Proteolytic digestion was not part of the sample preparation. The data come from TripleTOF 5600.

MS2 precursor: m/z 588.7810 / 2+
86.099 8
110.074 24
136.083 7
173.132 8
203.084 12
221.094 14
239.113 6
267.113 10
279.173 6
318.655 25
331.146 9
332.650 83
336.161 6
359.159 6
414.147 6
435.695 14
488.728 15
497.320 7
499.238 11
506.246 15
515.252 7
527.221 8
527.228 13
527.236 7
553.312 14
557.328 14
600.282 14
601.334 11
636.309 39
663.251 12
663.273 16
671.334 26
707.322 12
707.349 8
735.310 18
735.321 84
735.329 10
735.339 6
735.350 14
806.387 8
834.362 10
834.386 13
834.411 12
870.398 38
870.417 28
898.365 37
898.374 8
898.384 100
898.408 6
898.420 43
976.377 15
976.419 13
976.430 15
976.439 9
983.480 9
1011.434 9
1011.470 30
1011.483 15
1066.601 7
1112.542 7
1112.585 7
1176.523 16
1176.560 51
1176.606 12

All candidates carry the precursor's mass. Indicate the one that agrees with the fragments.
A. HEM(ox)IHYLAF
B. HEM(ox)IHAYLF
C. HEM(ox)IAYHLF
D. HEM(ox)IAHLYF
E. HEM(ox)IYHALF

HEM(ox)IHAYLF (B). Matched fragment ions of the b and y series: 6 for A, 9 for B, 7 for C, 6 for D and 7 for E.

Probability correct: 99%
Peak identities: imm(L/I) = 86.099, imm(H) = 110.074, a2 = 239.113, b2 = 267.113, y2 = 279.173, b5^2+ = 332.650, b6-H2O^2+ = 359.159, b3 = 414.147, a4 = 499.238, b8^2+ = 506.246, b4 = 527.228, b6-CH4SO = 671.334, b6 = 735.321, a7 = 870.398, b7 = 898.384, a8 = 983.480, b8 = 1011.470, precursor = 1176.560